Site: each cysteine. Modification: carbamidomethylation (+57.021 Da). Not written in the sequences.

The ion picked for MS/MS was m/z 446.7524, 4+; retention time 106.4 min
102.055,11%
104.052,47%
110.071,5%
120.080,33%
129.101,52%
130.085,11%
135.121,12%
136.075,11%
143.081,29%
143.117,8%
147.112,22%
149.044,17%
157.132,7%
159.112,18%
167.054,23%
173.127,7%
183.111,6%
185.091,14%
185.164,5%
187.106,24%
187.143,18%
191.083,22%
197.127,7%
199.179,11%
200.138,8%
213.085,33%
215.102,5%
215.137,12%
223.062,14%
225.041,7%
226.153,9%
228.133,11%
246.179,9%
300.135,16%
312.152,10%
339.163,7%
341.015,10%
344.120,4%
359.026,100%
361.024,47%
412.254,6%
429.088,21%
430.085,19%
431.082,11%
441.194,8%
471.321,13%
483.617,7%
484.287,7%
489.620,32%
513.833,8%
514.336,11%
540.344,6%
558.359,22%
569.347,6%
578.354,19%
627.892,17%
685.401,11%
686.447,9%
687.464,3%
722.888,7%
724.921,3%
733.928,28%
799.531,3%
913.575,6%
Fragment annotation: 147.112 = y_1 +K | 246.179 = y_2 +V | 471.321 = y_4 +PK | 558.359 = y_5 +S | 686.447 = y_6 +K | 799.531 = y_7 +L | 913.575 = y_8 +N | 513.833 = y_9++ +L | 578.354 = y_10++ +E | 627.892 = y_11++ +V | 685.401 = y_12++ +D | 733.928 = y_13++ +P | 489.620 = y_13+++ | 187.106 = b_2 +VS | 129.101 = y_1-H2O | 130.085 = y_1-NH3 | 540.344 = y_5-H2O | 569.347 = y_10-H2O++ | 724.921 = y_13-H2O++ | 300.135 = b_3-H2O | 159.112 = a_2 | 312.152 = internal-PDV | 412.254 = internal-SPKV | 441.194 = internal-PDVE | 102.055 = imm(E) | 104.052 = imm(M)
Best match: VSMPDVELNLKSPKVK, confident, 99%
PTMs: none
Monoisotopic mass: 1782.9914 Da
Measured neutral mass: 1782.980 Da
Order taken from the database: V1-S2, P13-K14

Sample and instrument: organism=Homo sapiens. Protease: trypsin. Fragment ions were generated by HCD.